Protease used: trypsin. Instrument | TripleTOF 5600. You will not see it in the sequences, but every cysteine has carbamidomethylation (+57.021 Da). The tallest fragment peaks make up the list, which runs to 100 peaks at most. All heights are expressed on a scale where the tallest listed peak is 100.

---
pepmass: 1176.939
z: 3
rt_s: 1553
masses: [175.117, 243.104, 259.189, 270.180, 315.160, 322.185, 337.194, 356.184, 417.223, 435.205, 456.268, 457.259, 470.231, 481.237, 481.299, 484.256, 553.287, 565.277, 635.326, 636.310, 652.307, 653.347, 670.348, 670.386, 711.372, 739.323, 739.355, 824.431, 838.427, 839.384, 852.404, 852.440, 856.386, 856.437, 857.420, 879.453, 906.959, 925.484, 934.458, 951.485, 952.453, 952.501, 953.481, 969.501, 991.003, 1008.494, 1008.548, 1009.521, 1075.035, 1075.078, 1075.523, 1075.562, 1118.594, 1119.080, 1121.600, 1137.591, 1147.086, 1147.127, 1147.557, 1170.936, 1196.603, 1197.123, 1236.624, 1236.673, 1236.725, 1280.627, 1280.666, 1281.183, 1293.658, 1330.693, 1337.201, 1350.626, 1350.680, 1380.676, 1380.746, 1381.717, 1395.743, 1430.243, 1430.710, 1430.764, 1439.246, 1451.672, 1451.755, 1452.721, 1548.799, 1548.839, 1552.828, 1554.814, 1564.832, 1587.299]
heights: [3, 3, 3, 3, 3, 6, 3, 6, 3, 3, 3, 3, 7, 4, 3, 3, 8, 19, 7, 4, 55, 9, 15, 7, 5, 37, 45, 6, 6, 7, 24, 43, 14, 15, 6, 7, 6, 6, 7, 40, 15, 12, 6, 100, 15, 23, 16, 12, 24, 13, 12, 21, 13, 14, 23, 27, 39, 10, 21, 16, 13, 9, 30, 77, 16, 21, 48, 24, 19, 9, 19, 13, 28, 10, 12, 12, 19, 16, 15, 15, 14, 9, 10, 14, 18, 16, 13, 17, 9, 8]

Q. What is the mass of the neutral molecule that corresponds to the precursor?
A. By the relation M = (m/z − 1.00728) × 3, M is 3527.795 Da.

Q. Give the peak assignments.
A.
175.117  y1
322.185  y2
565.277  y4
652.307  y5
739.323  y6
852.404  y7
951.485  y8
1008.494  y9
1121.600  y10
1236.624  y11
1350.680  y13
1451.672  y14
1564.832  y15
906.959  y17++
991.003  y19++
1075.035  y21++
1118.594  y22++
1147.086  y23++
1196.603  y24++
1280.666  y26++
1337.201  y27++
1430.243  y29++
1587.299  y32++
243.104  b3
356.184  b4
470.231  b5
670.348  b7
856.437  b9
969.501  b10
1137.591  b12
1236.673  b13
1293.658  b14
1380.746  b15
1548.799  b17
934.458  y8-NH3
824.431  y16-H2O++
553.287  b6-H2O
653.347  b7-NH3
838.427  b9-H2O
839.384  b9-NH3
952.453  b10-NH3
1170.936  prec-H2O+++
270.180  int(LGV)
315.160  int(NTV)
484.256  int(PAPAF)
952.501  y8 isotope
1075.523  y21++ isotope
1119.080  y22++ isotope
1197.123  y24++ isotope
1281.183  y26++ isotope
1430.764  y29++ isotope

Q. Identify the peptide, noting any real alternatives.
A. GNAINTVGELPAVGSPAPAFTLTGGDLGVISSDQFR (prob. 99%)

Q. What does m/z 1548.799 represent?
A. It is b17 at m/z 1548.799: the first 17 residues (GNAINTVGELPAVGSPA), charge 1+.

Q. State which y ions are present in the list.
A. y1, y2, y4, y5, y6, y7, y8, y9, y10, y11, y13, y14, y15, y17, y19, y21, y22, y23, y24, y26, y27, y29 and y32.